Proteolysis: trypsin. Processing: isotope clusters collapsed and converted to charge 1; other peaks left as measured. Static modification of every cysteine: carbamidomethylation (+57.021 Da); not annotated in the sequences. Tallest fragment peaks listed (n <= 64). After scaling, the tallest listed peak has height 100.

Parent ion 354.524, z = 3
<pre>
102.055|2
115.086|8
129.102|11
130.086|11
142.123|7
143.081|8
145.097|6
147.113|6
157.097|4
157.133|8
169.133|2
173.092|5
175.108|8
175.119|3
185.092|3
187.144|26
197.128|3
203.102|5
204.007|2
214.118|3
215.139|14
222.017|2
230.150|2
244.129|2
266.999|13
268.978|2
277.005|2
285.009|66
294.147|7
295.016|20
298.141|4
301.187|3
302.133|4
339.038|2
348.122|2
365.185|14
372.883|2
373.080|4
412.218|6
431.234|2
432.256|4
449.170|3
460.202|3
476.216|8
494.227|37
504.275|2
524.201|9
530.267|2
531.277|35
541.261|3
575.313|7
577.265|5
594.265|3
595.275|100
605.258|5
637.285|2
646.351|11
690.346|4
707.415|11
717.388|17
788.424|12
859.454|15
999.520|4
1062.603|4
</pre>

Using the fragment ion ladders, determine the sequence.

Precursor record: m/z 354.524 | charge 3+ | neutral mass 1060.550 Da.

From the C-terminus, the y series, with water plus one proton (19.018) as its origin:
y1 147.113: +128.095 = K
y? 504.275: +357.162 = an open gap
y? 575.313: +71.038 = A
y? 646.351: +71.038 = A
y? 717.388: +71.037 = A
y? 788.424: +71.036 = A
y? 859.454: +71.030 = A
Difference between MH+ and the last y ion: 202.10 = tentatively T + T

Putting the steps together: {202.10}AAAAA{357.162}K. This is not a full sequence.

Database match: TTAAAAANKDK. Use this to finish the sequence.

202.10: TT, 202.095 by calculation
357.162: NKD, 357.165 by calculation
Calculated mass 1060.551 Da; observed 1060.550 Da.

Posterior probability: 0.99
Peak annotations: 717.388 = y7 | 859.454 = y9 | 788.424 = y8 | 130.086 = y1-NH3 | 646.351 = y6 | 129.102 = y1-H2O | 175.108 = a2 | 575.313 = y5 | 147.113 = y1 | 203.102 = b2 | 185.092 = b2-H2O | 244.129 = y2-H2O | 504.275 = y4